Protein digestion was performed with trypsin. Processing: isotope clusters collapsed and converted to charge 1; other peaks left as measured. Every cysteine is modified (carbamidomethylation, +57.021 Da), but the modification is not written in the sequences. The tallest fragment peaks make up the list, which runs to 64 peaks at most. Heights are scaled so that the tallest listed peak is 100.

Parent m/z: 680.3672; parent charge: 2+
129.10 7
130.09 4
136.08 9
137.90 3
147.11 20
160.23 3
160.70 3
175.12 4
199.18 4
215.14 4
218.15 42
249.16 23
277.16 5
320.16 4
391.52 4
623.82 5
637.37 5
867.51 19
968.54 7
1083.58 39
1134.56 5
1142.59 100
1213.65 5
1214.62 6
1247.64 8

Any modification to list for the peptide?
No modifications to list.

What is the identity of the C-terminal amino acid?
That is lysine (K).

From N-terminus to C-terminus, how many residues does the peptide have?
Peptide length = 12 residues.

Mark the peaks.
147.11 -> y1 | 218.15 -> y2 | 867.51 -> y8 | 968.54 -> y9 | 1083.58 -> y10 | 623.82 -> y11²⁺ | 277.16 -> b2 | 1142.59 -> b10 | 129.10 -> y1-H2O | 130.09 -> y1-NH3 | 249.16 -> a2 | 136.08 -> imm Y

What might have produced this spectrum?
LYDTPRPLADAK (very strong)